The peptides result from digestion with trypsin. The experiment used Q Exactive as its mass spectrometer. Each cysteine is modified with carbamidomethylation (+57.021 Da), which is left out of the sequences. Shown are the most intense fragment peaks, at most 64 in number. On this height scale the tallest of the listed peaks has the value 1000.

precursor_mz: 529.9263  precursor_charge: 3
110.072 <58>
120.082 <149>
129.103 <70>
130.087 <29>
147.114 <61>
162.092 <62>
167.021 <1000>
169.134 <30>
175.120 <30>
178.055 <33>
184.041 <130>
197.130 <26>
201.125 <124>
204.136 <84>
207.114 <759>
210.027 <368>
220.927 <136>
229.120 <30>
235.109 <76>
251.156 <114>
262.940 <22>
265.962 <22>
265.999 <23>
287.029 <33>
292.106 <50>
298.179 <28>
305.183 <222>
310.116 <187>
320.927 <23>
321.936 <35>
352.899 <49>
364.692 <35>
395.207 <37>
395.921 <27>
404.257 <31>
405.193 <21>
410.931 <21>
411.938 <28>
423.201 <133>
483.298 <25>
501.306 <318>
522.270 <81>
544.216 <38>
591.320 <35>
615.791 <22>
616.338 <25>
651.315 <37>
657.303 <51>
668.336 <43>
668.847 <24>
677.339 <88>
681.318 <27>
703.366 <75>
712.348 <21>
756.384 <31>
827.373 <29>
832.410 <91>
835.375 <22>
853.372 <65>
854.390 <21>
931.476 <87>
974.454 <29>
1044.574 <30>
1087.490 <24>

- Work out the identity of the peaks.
  imm(H) = 110.072; imm(F) = 120.082; y1-H2O = 129.103; y1-NH3 = 130.087; y1 = 147.114; PV-CO internal = 169.134; PV internal = 197.130; VT internal = 201.125; y2 = 204.136; a2 = 207.114; VE internal = 229.120; b2 = 235.109; y5 2+ = 251.156; PVT internal = 298.179; y3 = 305.183; GDH internal = 310.116; y4 = 404.257; GDHL internal = 423.201; y5-H2O = 483.298; y5 = 501.306; b5 = 544.216; y11 2+ = 591.320; y6 = 616.338; b6 = 657.303; y13-H2O 2+ = 668.336; y13 2+ = 677.339; y7 = 703.366; y8 = 832.410; y9 = 931.476

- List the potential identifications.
  SFGDHLVESDPVTGK
Estimated confidence: 0.99